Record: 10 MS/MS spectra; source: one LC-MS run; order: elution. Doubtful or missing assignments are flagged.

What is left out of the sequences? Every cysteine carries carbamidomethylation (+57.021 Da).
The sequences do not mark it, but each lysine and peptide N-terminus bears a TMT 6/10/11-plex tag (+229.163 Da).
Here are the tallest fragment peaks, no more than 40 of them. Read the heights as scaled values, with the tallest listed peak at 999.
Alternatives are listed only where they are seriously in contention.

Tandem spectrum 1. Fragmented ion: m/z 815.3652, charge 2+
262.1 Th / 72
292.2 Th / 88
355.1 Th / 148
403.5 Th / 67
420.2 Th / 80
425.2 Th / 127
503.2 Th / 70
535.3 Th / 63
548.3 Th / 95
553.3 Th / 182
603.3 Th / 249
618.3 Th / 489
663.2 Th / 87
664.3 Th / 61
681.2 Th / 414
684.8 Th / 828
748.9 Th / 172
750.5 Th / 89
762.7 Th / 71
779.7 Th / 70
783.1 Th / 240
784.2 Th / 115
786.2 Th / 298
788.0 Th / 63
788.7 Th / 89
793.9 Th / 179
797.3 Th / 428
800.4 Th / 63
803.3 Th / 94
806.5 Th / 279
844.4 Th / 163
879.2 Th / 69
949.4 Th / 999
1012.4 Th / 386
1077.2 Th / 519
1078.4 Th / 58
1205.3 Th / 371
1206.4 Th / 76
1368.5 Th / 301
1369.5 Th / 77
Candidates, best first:
* GESDPAYQQYQD [0.99]
PTMs: only the fixed ones | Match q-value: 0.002 | From protein: Protein disulfide-isomerase A4 (PDIA4, P13667) | Neutral mass: 1628.716 Da
Labelled peaks: 262.1 [y2 +QD]; 425.2 [y3 +Y]; 553.3 [y4 +Q]; 681.2 [y5 +Q]; 844.4 [y6 +Y]; 1012.4 [y8 +PA]; 503.2 [b3 +GES]; 618.3 [b4 +D]; 786.2 [b6 +PA]; 949.4 [b7 +Y]; 1077.2 [b8 +Q]; 1205.3 [b9 +Q]; 1368.5 [b10 +Y]; 535.3 [y4-H2O]; 663.2 [y5-H2O]; 806.5 [precursor-H2O²⁺]; 1078.4 [b8 iso1]; 1206.4 [b9 iso1]; 1369.5 [b10 iso1]

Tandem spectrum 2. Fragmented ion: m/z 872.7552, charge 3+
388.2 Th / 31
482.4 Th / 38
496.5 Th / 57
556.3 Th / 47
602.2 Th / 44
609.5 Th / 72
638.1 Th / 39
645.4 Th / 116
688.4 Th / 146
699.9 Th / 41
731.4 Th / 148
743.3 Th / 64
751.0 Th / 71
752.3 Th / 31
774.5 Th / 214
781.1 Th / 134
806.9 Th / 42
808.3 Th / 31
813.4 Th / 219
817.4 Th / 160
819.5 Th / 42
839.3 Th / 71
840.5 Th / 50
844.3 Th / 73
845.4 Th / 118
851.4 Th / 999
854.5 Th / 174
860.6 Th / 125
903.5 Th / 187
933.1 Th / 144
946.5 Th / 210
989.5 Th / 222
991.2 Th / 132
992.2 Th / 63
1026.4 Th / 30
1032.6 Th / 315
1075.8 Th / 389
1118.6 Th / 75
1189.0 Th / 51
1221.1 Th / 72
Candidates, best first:
* ASPAPGSGHPEGPGAHLDM(ox)NSLDR at M+1 [0.85]
* ASPAPGSGHPEGP(ox)GAHLDMNSLDR at M+1 [0.05]
PTMs: oxidation on M19 | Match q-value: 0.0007 | From protein: Mitochondrial import receptor subunit TOM70 (TOMM70, O94826) | Neutral mass: 2615.244 Da (M+1 peak)
Labelled peaks for the first candidate: 751.0 [y6]; 699.9 [y13²⁺]; 813.4 [y15²⁺ +PE]; 743.3 [y22³⁺]; 388.2 [b2 +AS]; 556.3 [b4 +PA]; 991.2 [b9]; 933.1 [b18²⁺]; 1221.1 [b23²⁺]; 992.2 [b9 iso1]

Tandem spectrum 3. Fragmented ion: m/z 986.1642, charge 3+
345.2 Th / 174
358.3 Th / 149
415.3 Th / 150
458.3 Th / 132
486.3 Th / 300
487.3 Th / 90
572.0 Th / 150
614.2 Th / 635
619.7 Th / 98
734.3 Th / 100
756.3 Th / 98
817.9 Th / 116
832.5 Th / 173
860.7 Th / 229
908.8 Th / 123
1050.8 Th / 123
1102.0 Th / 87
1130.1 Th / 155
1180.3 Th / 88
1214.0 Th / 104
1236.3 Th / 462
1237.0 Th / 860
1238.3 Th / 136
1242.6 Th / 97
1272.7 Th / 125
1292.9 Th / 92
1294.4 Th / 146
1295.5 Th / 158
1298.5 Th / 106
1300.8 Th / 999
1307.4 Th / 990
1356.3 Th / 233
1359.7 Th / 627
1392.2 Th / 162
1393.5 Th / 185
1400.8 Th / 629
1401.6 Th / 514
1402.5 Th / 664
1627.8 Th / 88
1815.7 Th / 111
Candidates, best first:
* QGAP(ox)GASGDRGPP(ox)GPVGPP(ox)GLTGPAGEP(ox)GR [0.30]
* QGAP(ox)GASGDRGP(ox)PGPVGPP(ox)GLTGPAGEP(ox)GR [0.05]
Neutral mass: 2955.471 Da
Labelled peaks for the first candidate: 345.2 [y3 +P(ox)GR]; 756.3 [y8]; 619.7 [y13²⁺]; 1236.3 [y27²⁺]; 358.3 [b1 +Q]; 415.3 [b2 +G]; 486.3 [b3 +A]; 572.0 [b10²⁺]; 734.3 [b14²⁺]; 860.7 [b17²⁺ +PVG]; 908.8 [b18²⁺ +P]; 1050.8 [b21²⁺ +P(ox)GL]; 1214.0 [b25²⁺]; 1242.6 [b26²⁺ +G]; 458.3 [a3]; 487.3 [b3 iso1]

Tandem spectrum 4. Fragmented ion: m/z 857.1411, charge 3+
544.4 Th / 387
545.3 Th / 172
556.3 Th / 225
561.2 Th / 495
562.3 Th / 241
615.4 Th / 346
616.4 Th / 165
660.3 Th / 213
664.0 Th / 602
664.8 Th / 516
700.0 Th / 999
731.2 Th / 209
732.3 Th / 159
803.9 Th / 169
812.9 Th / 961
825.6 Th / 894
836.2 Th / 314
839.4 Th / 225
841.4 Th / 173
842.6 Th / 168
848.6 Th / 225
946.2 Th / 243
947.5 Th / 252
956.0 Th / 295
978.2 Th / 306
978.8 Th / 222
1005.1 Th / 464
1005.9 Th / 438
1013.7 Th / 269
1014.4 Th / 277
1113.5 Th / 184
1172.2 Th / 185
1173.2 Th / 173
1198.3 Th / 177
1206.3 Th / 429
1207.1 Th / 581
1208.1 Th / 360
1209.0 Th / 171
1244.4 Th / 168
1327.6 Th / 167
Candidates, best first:
* N(deam)TDVAQSPEAPKQEAPAK [0.85]
PTMs: deamidation on N1 | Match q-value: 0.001 | From protein: Ribosome-binding protein 1 (RRBP1, Q9P2E9) | Neutral mass: 2568.401 Da
Labelled peaks: 544.4 [y3 +PAK]; 615.4 [y4 +A]; 664.0 [y8²⁺]; 812.9 [y11²⁺ +PEA]; 956.0 [y14²⁺ +AQS]; 1005.1 [y15²⁺ +V]; 1113.5 [y17²⁺ +TD]; 561.2 [b3 +N(deam)TD]; 660.3 [b4 +V]; 731.2 [b5 +A]; 978.2 [b14²⁺]; 1013.7 [b15²⁺ +A]; 841.4 [b6-H2O]; 545.3 [y3 iso1]; 562.3 [b3 iso1]; 616.4 [y4 iso1]

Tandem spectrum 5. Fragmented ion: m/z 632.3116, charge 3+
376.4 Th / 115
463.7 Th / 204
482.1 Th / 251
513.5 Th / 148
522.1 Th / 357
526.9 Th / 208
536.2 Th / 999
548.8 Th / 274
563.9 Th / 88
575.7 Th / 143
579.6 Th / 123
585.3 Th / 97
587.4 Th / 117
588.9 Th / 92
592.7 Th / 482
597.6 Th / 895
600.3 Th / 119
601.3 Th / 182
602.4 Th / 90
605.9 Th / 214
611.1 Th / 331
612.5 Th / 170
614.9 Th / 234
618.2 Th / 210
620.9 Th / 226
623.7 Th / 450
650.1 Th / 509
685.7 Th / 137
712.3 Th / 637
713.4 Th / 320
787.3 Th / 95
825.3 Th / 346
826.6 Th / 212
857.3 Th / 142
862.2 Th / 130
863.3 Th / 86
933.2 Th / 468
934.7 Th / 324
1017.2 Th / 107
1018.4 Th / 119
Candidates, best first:
* EVESMGAHLN(deam)AYSTR [0.99]
PTMs: deamidation on N10 | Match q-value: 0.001 | From protein: Cytochrome b-c1 complex subunit 1, mitochondrial (UQCRC1, P31930) | Neutral mass: 1893.913 Da
Labelled peaks: 712.3 [y6]; 825.3 [y7 +L]; 482.1 [y8²⁺ +H]; 611.1 [y11²⁺ +MGA]; 587.4 [b3 +EVE]; 862.2 [b6 +SMG]; 933.2 [b7 +A]; 536.2 [b8²⁺ +H]; 592.7 [b9²⁺ +L]; 650.1 [b10²⁺ +N(deam)]; 685.7 [b11²⁺ +A]; 787.3 [b5-H2O]; 713.4 [y6 iso1]; 863.3 [b6 iso1]

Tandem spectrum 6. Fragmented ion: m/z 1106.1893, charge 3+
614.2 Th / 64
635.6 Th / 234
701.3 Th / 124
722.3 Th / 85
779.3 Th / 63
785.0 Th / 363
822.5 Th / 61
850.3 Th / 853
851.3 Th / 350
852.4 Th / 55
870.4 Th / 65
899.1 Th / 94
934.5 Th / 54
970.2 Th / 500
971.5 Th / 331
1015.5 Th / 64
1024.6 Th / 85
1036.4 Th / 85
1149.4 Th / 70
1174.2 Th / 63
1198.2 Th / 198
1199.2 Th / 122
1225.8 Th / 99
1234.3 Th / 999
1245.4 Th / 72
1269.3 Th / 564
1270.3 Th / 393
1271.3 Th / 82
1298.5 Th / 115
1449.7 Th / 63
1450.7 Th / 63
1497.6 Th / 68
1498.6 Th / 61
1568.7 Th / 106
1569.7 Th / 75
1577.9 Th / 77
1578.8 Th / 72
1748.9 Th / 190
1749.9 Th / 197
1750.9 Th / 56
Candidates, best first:
* GPP(ox)GPAGAP(ox)GPQGFQGNP(ox)GEP(ox)GEP(ox)GVSGPMGPR [0.30]
Neutral mass: 3315.546 Da
Labelled peaks: 614.2 [y6]; 701.3 [y7 +S]; 970.2 [y10 +P(ox)GV]; 635.6 [y13²⁺ +P(ox)GE]; 1568.7 [y16 +P(ox)GE]; 785.0 [y16²⁺]; 870.4 [y18²⁺ +GN]; 934.5 [y19²⁺ +Q]; 1036.4 [y21²⁺ +GF]; 1149.4 [y23²⁺ +PQ]; 1234.3 [y25²⁺ +P(ox)G]; 1298.5 [y27²⁺ +GA]; 722.3 [b6]; 779.3 [b7 +G]; 850.3 [b8 +A]; 1245.4 [b12]; 1449.7 [b14 +GF]; 1577.9 [b15 +Q]; 1748.9 [b17 +GN]; 1024.6 [b20²⁺ +P(ox)GE]; 1174.2 [b23²⁺ +P(ox)GE]; 1015.5 [b20-H2O²⁺]; 822.5 [a8]; 1269.3 [y13 or y26²⁺]; 851.3 [b8 iso1]; 1450.7 [b14 iso1]; 1569.7 [y16 iso1]; 1578.8 [b15 iso1]; 1749.9 [b17 iso1]

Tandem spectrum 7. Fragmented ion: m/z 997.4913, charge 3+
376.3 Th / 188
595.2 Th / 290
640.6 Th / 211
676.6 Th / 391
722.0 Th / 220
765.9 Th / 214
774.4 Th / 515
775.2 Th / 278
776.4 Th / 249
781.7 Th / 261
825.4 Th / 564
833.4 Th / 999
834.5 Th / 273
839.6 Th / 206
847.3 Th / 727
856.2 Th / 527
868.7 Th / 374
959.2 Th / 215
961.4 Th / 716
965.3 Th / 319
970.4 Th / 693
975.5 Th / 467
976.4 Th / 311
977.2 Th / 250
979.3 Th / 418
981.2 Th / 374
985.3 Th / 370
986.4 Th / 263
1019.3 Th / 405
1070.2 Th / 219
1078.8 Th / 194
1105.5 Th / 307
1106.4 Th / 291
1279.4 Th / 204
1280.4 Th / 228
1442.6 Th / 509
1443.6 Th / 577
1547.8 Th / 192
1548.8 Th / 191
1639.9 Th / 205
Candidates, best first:
* NIEGQM(ox)TPYYPVGMGN(deam)GTPCSLK at M+1 [0.55]
Neutral mass: 2989.452 Da (M+1 peak)
Labelled peaks: 376.3 [y1 +K]; 833.4 [y5]; 676.6 [y11²⁺]; 1547.8 [y13 +PV]; 774.4 [y13²⁺]; 856.2 [y14²⁺ +Y]; 1019.3 [b7]; 1279.4 [b9 +PY]; 1442.6 [b10 +Y]; 722.0 [b10²⁺]; 1078.8 [b18²⁺]; 839.6 [b13-H2O²⁺]; 1070.2 [b18-H2O²⁺]; 834.5 [y5 iso1]; 1548.8 [y13 iso1]

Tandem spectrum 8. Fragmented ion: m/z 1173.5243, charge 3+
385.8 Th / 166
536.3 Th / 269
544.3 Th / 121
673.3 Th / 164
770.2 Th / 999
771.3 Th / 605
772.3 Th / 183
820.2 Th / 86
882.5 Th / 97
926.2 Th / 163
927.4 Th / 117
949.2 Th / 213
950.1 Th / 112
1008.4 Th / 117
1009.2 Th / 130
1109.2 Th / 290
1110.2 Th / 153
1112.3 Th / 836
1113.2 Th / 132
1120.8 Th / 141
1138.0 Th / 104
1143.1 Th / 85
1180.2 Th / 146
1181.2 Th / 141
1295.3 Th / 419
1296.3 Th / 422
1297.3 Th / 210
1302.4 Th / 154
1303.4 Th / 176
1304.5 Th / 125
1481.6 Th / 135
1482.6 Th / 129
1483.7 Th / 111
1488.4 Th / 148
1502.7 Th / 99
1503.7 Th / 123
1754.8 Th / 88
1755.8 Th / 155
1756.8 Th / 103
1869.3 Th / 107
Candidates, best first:
* AQDEFECAN(deam)GECINFSLTCDGVPHCK at M+1 [0.90]
PTMs: deamidation on N9 | From protein: Prolow-density lipoprotein receptor-related protein 1 (LRP1, Q07954) | Neutral mass: 3517.551 Da (M+1 peak)
Labelled peaks: 536.3 [y2 +CK]; 770.2 [y4 +PH]; 385.8 [y4²⁺]; 926.2 [y6 +GV]; 1302.4 [y9 +TCD]; 1502.7 [y11 +SL]; 882.5 [y13²⁺ +NF]; 1112.3 [y17²⁺]; 544.3 [b3 +AQD]; 820.2 [b5 +EF]; 949.2 [b6 +E]; 1109.2 [b7 +C]; 1180.2 [b8 +A]; 1295.3 [b9 +N(deam)]; 1481.6 [b11 +GE]; 1008.4 [b15²⁺]; 1296.3 [b20²⁺]; 673.3 [y3 or b4]; 771.3 [y4 iso1]; 950.1 [b6 iso1]; 1110.2 [b7 iso1]; 1482.6 [b11 iso1]

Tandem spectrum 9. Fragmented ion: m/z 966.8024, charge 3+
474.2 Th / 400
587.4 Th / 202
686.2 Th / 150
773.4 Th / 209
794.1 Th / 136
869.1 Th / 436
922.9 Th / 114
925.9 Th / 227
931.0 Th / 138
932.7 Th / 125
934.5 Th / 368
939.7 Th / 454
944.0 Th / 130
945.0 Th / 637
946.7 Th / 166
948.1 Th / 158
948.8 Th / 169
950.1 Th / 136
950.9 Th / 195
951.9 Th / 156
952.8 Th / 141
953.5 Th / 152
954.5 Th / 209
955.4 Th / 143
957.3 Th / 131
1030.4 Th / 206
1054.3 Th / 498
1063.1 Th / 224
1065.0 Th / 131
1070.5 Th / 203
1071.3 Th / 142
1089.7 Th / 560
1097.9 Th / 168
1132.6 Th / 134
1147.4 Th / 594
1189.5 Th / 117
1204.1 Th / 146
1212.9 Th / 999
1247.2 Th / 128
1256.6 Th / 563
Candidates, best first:
* M(ox)TTQSPLN(deam)QSSMNAMGSLSVLSPDR [0.30]
* M(ox)TTQSPLNQSSMN(deam)AMGSLSVLSPDR [0.25]
* M(ox)TTQSPLNQSSMNAMGSLSVLSPDR at M+1 [0.15]
* M(ox)TTQSPLNQ(deam)SSMNAMGSLSVLSPDR [0.10]
Neutral mass: 2897.385 Da
Labelled peaks for the first candidate: 474.2 [y4]; 587.4 [y5 +L]; 686.2 [y6 +V]; 773.4 [y7 +S]; 1030.4 [y10 +GSL]; 948.1 [y18²⁺]; 794.1 [b5]; 869.1 [b14²⁺]; 1212.9 [b21²⁺]; 1256.6 [b22²⁺ +S]; 925.9 [b15-H2O²⁺]; 954.5 [b16-H2O²⁺]; 1054.3 [b18-H2O²⁺]; 1097.9 [b19-H2O²⁺]; 1147.4 [b20-H2O²⁺]; 1204.1 [b21-H2O²⁺]

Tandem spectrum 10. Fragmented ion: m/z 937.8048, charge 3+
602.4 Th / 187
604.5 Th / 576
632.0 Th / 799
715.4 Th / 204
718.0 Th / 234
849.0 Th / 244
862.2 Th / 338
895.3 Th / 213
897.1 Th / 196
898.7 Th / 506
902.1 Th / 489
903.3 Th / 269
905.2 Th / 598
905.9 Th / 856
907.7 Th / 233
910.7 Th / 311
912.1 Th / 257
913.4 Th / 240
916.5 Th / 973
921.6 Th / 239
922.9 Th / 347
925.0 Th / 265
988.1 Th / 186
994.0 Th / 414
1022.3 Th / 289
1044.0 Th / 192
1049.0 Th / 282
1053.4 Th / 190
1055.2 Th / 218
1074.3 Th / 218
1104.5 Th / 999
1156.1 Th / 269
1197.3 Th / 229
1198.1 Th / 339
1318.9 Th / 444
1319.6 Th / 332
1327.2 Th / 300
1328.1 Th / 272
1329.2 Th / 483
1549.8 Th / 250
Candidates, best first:
* ASLTLFCPEEGDWKN(deam)SNLDR [0.85]
PTMs: deamidation on N15 | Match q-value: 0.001 | From protein: Microtubule-associated protein 1B (MAP1B, P46821) | Neutral mass: 2810.393 Da
Labelled peaks: 604.5 [y5]; 632.0 [y8²⁺ +WKN(deam)]; 895.3 [y13²⁺]; 1049.0 [y15²⁺ +FC]; 1156.1 [y17²⁺ +TL]; 602.4 [b4]; 715.4 [b5 +L]; 862.2 [b6 +F]; 1022.3 [b7 +C]; 1549.8 [b12]; 1104.5 [b15²⁺ +WKN(deam)]; 1318.9 [b19²⁺]; 718.0 [y10²⁺ or b11²⁺]

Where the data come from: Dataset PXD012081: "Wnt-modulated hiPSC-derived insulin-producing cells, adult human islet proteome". The material is from Homo sapiens. The study tests whether modulating Wnt signalling (WNT3A, WNT4, WNT5A, WNT5B, WNT5A plus WNT5B, or the tankyrase inhibitor G007-LK) helps hiPSC-derived stage 7 insulin-producing cells mature toward adult human islets. Cells from three hiPSC lines at stages S6, S7 day 7, S7 day 14 and Wnt-modulated S7 cells, together with pooled adult human islets, were compared by TMT 11-plex global proteomics. Each LC-MS run is one basic-pH fraction of a multiplexed pool, so each run holds all conditions. Sample details: run type: fraction series; material: hiPSC-derived pancreatic endocrine cells and adult pancreatic islets (mixed in TMT pool); extract: basic pH reversed-phase peptide fraction. The peptides come from proteins digested with trypsin. The spectra come from Orbitrap Fusion, and fragmentation was by CID. Fragment masses are of low resolution, good to about 0.5 m/z.